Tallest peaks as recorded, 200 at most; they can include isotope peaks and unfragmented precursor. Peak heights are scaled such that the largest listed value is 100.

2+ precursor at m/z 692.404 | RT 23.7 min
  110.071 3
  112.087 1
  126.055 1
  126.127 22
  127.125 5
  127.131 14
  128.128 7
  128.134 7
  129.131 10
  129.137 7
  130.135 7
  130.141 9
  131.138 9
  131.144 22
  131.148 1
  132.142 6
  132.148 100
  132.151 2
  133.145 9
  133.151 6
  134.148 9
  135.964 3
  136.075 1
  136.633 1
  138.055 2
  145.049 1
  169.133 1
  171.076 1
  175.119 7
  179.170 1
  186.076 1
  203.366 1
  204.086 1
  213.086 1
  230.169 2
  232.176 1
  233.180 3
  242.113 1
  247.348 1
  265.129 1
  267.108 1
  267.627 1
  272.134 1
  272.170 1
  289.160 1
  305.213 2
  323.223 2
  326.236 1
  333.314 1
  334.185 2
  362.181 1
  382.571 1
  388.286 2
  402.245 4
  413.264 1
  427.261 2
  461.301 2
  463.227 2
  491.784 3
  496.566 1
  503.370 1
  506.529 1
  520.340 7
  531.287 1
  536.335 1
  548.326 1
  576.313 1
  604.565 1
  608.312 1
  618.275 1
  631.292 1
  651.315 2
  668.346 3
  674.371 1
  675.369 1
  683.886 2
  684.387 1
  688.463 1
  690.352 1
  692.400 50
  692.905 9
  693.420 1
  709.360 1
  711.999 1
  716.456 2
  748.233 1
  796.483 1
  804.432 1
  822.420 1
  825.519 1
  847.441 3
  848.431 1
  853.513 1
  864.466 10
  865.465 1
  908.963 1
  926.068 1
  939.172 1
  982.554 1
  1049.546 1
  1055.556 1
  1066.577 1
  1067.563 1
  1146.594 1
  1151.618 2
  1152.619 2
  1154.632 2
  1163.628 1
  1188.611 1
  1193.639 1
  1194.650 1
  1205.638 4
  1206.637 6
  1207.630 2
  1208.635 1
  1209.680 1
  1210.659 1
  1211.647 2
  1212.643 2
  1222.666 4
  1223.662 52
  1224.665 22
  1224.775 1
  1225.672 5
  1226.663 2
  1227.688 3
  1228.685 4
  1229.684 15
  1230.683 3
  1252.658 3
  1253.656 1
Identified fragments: y1 +R 175.119; y2 +N 289.160; y3 +L 402.245; y4 +E 531.287; y5 +H 668.346; y7 +PV 864.466; b2 +SK(tmtpro) 520.340; b4 +PV 716.456; b5 +H 853.513; b5++ 427.261; b6 +E 982.554; b6++ 491.784; b7++ +L 548.326; b8 +N 1209.680; y2-NH3 272.134; y5-NH3 651.315; y7-NH3 847.441; a4 688.463; a5 825.519; p-NH3++ 683.886; p++ 692.400; int. PVH 334.185; int. PVHE 463.227; int. PVHEL 576.313; int. PVHELN 690.352; Imm-H 110.071; Imm-R-NH3 112.087; tag ion 305.213; reporter 126.127; reporter 127.125; reporter 127.131; reporter 128.128; reporter 128.134; reporter 129.131; reporter 129.137; reporter 130.135; reporter 130.141; reporter 131.138; reporter 131.144; reporter 131.148; reporter 132.142; reporter 132.148; reporter 132.151; reporter 133.145; reporter 133.151; reporter 134.148; p-NH3++ iso1 684.387; p++ iso1 692.905; y7 iso1 865.465
Peptide candidates:
* SK(tmtpro)PVHELNR: 0.99
Molecular formula: C54[13C]7H103N17[15N]2O17
Calculated monoisotopic mass: 1382.7955 Da
Explained intensity: 66%
Bonds covered: 6 of 8
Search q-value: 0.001
Measured neutral mass: 1382.793 Da

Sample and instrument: The sample was prepared from Homo sapiens. Enzyme: trypsin. Mass spectrometer Orbitrap Exploris 480, fragmentation HCD.